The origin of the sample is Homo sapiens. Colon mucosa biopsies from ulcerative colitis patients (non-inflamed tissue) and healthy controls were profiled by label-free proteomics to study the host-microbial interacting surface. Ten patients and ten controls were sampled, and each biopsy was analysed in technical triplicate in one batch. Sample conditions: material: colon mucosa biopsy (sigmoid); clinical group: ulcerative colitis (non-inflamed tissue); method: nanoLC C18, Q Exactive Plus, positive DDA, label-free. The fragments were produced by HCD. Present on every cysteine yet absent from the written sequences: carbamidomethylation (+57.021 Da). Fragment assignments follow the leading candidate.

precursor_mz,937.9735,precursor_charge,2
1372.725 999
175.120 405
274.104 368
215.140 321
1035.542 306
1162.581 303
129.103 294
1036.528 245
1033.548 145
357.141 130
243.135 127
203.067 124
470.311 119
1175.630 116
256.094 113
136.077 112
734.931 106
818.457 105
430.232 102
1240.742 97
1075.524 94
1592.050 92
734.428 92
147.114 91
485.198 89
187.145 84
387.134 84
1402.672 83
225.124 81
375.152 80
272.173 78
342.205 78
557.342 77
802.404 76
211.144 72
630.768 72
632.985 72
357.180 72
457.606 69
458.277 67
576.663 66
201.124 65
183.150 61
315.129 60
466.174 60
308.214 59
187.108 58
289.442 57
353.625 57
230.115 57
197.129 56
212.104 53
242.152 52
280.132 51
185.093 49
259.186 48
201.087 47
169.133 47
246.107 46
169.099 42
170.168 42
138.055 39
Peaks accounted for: {"y1 +R": 175.120, "y4 +PVV": 470.311, "y5 +S": 557.342, "y7 +NF": 818.457, "y9 +SQ": 1033.548, "y10 +E": 1162.581, "y12 +PL": 1372.725, "b2 +SD": 203.067, "b3 +A": 274.104, "b4 +T": 375.152, "b3-H2O": 256.094, "b4-H2O": 357.141, "b5-H2O": 485.198, "a3": 246.107, "internal PV-CO": 169.133, "internal PL-CO": 183.150, "internal SP": 185.093, "internal PV": 197.129, "internal PL": 211.144, "internal TQ-H2O": 212.104, "internal LE-CO": 215.140, "internal LE-H2O": 225.124, "internal TQ": 230.115, "internal LE": 243.135}
Sequence: SDATQPLESQNFSPVVR (0.99)
Modified residues: none; Chemical formula: C80H127N23O29; Bonds covered: 10 of 16; Protein's organism: Homo sapiens